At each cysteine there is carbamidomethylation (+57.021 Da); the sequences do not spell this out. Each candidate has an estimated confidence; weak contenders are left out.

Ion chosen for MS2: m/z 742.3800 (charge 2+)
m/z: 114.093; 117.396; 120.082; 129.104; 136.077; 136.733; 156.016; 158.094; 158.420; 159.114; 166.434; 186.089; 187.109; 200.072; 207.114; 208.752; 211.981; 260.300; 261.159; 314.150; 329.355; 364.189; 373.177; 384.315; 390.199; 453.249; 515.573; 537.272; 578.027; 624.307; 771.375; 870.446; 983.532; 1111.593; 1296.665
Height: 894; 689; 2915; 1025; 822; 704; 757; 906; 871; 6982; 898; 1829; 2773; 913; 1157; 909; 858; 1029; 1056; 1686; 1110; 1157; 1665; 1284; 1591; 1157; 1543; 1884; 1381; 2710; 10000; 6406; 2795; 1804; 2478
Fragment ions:
  390.199 y_3
  537.272 y_4
  624.307 y_5
  771.375 y_6
  870.446 y_7
  983.532 y_8
  1111.593 y_9
  187.109 b_2
  373.177 b_4
  129.104 y_1-H2O
  159.114 a_2
  120.082 imm F
Candidate: SVGQ[Deamidated]QLVFSFNEK
Confidence: strong, 95%
Modified residues: deamidation on Q4
Mass error: +6.7 ppm
Source protein: Vesicle-fusing ATPase (NSF, P46459)
Species: Homo sapiens
Measured neutral mass: 1482.745 Da
Residues the ladder does not order: S1-V2, G3-Q4, N11-K13

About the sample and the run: The sample material stems from Homo sapiens. Fragmentation mode: HCD.